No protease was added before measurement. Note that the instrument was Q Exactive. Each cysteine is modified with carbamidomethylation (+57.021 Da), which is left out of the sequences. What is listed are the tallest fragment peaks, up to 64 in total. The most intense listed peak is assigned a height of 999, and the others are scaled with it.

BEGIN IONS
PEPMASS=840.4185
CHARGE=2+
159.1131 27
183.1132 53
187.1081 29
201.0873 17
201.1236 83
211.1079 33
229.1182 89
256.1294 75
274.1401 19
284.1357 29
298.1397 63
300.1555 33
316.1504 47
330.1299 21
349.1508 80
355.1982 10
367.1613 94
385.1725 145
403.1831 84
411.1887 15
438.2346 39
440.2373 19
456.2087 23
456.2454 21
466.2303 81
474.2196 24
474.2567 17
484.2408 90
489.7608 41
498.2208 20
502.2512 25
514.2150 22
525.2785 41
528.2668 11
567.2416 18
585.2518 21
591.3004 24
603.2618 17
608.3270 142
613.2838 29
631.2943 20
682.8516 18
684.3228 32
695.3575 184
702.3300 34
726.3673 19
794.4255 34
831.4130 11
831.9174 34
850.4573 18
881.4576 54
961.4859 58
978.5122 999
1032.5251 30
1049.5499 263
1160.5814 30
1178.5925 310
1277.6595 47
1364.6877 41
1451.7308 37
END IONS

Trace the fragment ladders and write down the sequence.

The precursor sits at m/z 840.4185 with charge 2+, so the neutral mass is 1678.822 Da.

Starting from water plus a proton (19.018), the y series reads from the C-terminus:
y2 284.1357: +265.1179 = a gap (could be H + Q, in either order)
y3 440.2373: +156.1016 = R
y5 608.3270: +168.0897 = a gap (could be A + P, in either order)
y6 695.3575: +87.0305 = S
y7 794.4255: +99.0680 = V
y8 881.4576: +87.0321 = S
y9 978.5122: +97.0546 = P
y10 1049.5499: +71.0377 = A
y11 1178.5925: +129.0426 = E
y12 1277.6595: +99.0670 = V
y13 1364.6877: +87.0282 = S
y14 1451.7308: +87.0431 = S
Step from the final y ion to the whole peptide (MH+): 228.10 = a gap (could be D + L/I, or E + V, or M + P, or N + N, in either order)

b ladder from the N-terminus, baseline proton = 1.007:
b2 229.1182: +228.1109 = a gap (could be D + L/I, or E + V, or M + P, in either order)
b3 316.1504: +87.0322 = S
b4 403.1831: +87.0327 = S
b5 502.2512: +99.0681 = V
b6 631.2943: +129.0431 = E
b7 702.3300: +71.0357 = A

The steps fix [228.1109 Da]SSVEAPSVS[168.0897 Da]R[265.1179 Da], where a mass stands for residues that they leave open.

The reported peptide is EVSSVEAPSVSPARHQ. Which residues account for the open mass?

228.1109: EV, 228.111 by calculation
168.0897: PA, 168.090 by calculation
265.1179: HQ, 265.117 by calculation
Its calculated mass is 1678.827 Da, and the precursor gives 1678.822.

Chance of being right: 0.99
Fragment assignments: y(2) at 284.1357 | y(3) at 440.2373 | y(5) at 608.3270 | y(6) at 695.3575 | y(7) at 794.4255 | y(8) at 881.4576 | y(9) at 978.5122 | y(9)(2+) at 489.7608 | y(10) at 1049.5499 | y(10)(2+) at 525.2785 | y(11) at 1178.5925 | y(12) at 1277.6595 | y(13) at 1364.6877 | y(13)(2+) at 682.8516 | y(14) at 1451.7308 | y(14)(2+) at 726.3673 | b(2) at 229.1182 | b(3) at 316.1504 | b(4) at 403.1831 | b(5) at 502.2512 | b(6) at 631.2943 | b(7) at 702.3300 | y(5)-17 at 591.3004 | y(9)-17 at 961.4859 | y(10)-17 at 1032.5251 | y(11)-18 at 1160.5814 | b(2)-18 at 211.1079 | b(3)-18 at 298.1397 | b(4)-18 at 385.1725 | b(5)-18 at 484.2408 | b(6)-18 at 613.2838 | b(7)-18 at 684.3228 | a(2) at 201.1236 | a(5) at 474.2567 | precursor-18(2+) at 831.4130 | internal VS-28 at 159.1131 | internal VS at 187.1081 | internal EA at 201.0873 | internal APS at 256.1294 | internal VSS at 274.1401 | internal VEA at 300.1555 | internal APSV at 355.1982